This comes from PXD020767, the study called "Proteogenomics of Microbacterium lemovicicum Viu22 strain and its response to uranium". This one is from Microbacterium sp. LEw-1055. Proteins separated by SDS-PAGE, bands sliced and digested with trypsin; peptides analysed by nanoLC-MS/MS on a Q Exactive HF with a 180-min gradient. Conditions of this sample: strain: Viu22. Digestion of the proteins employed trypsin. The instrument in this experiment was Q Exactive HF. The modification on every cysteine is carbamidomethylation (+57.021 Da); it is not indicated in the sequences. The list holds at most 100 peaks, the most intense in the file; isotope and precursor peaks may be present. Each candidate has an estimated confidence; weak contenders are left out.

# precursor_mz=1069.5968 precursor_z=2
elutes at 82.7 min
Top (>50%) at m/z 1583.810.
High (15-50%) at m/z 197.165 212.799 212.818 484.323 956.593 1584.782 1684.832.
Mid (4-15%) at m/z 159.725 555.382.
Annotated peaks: 484.32 (y4) | 956.59 (y8) | 1583.81 (y14) | 1684.83 (y15 +T) | 555.38 (b5)
Assignment: KVILTPDNGDEPIVYPVLR
Probability: 0.60
Other possibilities: another sequence or form (prob. 0.40)
Measured neutral mass: 2137.179 Da